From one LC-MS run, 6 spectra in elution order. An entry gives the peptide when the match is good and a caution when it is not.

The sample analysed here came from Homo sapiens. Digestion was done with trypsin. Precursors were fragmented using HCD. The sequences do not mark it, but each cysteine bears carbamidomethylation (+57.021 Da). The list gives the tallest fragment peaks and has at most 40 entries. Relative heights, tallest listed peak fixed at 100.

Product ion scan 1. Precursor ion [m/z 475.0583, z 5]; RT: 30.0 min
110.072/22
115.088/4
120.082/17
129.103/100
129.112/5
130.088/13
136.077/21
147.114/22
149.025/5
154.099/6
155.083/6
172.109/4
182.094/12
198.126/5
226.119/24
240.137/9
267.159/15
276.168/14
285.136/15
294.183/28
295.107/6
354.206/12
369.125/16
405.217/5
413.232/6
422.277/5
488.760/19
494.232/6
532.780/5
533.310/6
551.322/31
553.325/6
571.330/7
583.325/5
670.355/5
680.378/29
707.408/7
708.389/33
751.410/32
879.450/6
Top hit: QALKFHPDKNKSPQAEEKFK picked at isotope +1 [0.90]
Mods: none | Formula: C107H168N30O31 | Monoisotopic mass: 2369.2492 Da | Protein's organism: Homo sapiens
Annotation: 110.07 immonium H | 120.08 immonium F | 129.10 y1-H2O | 130.09 y1-NH3 | 147.11 y1 | 172.11 a2 | 182.09 b2-H2O | 198.13 internal-PQ-CO | 226.12 internal-PQ | 267.16 y4-H2O++ | 276.17 y4++ | 285.14 internal-FH | 294.18 y2 | 354.21 b6-H2O++ | 405.22 internal-EKF | 413.23 internal-KFH | 422.28 y3 | 488.76 y8++ | 533.31 y4-H2O | 551.32 y4 | 571.33 b5-NH3 | 583.33 internal-PDKNK | 670.36 internal-PDKNKS | 680.38 y5 | 707.41 b6-H2O | 708.39 b6-NH3 | 751.41 y6 | 879.45 y7

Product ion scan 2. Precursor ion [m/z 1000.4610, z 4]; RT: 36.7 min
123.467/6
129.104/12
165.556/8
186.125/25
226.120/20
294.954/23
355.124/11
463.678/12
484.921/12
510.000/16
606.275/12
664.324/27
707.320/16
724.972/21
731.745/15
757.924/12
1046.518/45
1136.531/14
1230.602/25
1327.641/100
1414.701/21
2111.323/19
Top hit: NVQQDNSEAGTQPQVQTDAQQTSQSPPSPELTSEENK picked at isotope +1 [0.55]
Annotation: 129.10 y1-H2O | 186.13 a2 | 226.12 internal-QP | 606.28 y5 | 664.32 y12++ | 707.32 y6 | 1046.52 y9 | 1230.60 y11 | 1327.64 y12

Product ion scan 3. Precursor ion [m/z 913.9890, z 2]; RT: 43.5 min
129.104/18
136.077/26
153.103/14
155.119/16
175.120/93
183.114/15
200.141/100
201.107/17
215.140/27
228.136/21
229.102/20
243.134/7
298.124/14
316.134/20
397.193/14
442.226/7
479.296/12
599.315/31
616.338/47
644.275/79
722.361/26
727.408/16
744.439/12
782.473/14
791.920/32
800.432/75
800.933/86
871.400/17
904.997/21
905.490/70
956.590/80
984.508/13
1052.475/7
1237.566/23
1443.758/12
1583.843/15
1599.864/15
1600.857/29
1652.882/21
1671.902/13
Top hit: NIPMSVNDIVKPGMRR [0.90]
Mods: none | Formula: C77H135N25O22S2 | Monoisotopic mass: 1825.9655 Da | Protein's organism: Homo sapiens
Annotation: 175.12 y1 | 200.14 a2 | 201.11 internal-PM-CO | 228.14 b2 | 229.10 internal-PM | 298.12 internal-PMS-H2O | 316.13 internal-PMS | 442.23 internal-PGMR | 599.32 y5-NH3 | 616.34 y5 | 644.28 internal-PMSVND | 727.41 y6-NH3 | 744.44 y6 | 791.92 y14-NH3++ | 800.43 y14++ | 800.93 y14++ isotope | 871.40 b8 | 905.00 p-H2O++ | 905.49 p-NH3++ | 956.59 y8 | 1599.86 y14 | 1652.88 b15

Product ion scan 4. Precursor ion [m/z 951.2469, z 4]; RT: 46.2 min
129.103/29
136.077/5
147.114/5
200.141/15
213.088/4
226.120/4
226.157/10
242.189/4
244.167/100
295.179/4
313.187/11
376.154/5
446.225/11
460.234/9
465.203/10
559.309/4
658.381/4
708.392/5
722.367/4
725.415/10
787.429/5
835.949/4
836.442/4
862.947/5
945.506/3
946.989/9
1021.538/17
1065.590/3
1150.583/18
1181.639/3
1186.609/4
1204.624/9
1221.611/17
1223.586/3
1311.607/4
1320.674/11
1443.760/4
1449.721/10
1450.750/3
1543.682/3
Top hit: QALKFHPDKNKSPQAEEKFKEVAEAYEVLSDPK picked at isotope +1 [0.85]
Mods: none | Formula: C171H266N44O54 | Monoisotopic mass: 3799.9421 Da | Protein's organism: Homo sapiens
Annotation: 129.10 y1-H2O | 136.08 immonium Y | 147.11 y1 | 213.09 internal-PD | 226.12 internal-PQ | 226.16 y2-H2O | 242.19 internal-LK | 244.17 y2 | 295.18 b3-H2O | 313.19 b3 | 446.23 y4 | 559.31 y5 | 658.38 y6 | 708.39 b6-NH3 | 725.42 b6 | 787.43 y7 | 862.95 y15++ | 1021.54 y9 | 1065.59 b9 | 1150.58 y10 | 1186.61 b31+++ | 1221.61 y11 | 1320.67 y12 | 1449.72 y13

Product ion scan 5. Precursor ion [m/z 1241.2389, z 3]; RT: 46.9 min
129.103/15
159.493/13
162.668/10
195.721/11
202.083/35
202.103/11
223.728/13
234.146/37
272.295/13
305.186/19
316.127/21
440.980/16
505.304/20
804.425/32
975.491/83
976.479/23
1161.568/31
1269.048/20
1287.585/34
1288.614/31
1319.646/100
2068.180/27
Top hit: NSNWESSASKPVSGWGEGGQNEIGTWGNGGNASLASK picked at isotope +1 [0.90]
Mods: none | Formula: C157H234N48O58 | Monoisotopic mass: 3719.6837 Da | Protein's organism: Homo sapiens
Annotation: 129.10 y1-H2O | 202.08 b2 | 234.15 y2 | 305.19 y3 | 316.13 b3 | 505.30 y5 | 804.43 y9 | 975.49 y11 | 1161.57 y12 | 1319.65 y14

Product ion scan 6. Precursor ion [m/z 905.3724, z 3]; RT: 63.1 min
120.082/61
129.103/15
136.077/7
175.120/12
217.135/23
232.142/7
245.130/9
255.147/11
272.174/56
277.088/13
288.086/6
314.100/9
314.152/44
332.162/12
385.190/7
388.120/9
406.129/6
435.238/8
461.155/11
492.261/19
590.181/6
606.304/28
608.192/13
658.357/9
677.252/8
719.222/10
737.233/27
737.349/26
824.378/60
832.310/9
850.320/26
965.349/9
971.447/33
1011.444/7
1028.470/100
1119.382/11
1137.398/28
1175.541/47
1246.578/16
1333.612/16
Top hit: DSEEM[Oxidation]EIDGDPFSAFGFSMNGYPR [0.99]
Mods: oxidation on M5 | Formula: C117H164N28O43S2 | Monoisotopic mass: 2713.0948 Da | Protein's organism: Homo sapiens
Annotation: 120.08 immonium F | 136.08 immonium Y | 175.12 y1 | 217.14 internal-PF-CO | 245.13 internal-PF | 255.15 y2-NH3 | 272.17 y2 | 277.09 internal-EM[Oxidation] | 288.09 internal-DGD | 314.10 b3-H2O | 314.15 internal-PFS-H2O | 332.16 internal-PFS | 388.12 internal-EEM[Oxidation]-H2O | 406.13 internal-EEM[Oxidation] | 435.24 y3 | 461.16 b4 | 492.26 y4 | 590.18 b5-H2O | 606.30 y5 | 608.19 b5 | 719.22 b6-H2O | 737.23 b6 | 737.35 y6 | 824.38 y7 | 832.31 b7-H2O | 850.32 b7 | 965.35 b8 | 971.45 y8 | 1011.44 y9-NH3 | 1028.47 y9 | 1119.38 b10-H2O | 1137.40 b10 | 1175.54 y10 | 1246.58 y11 | 1333.61 y12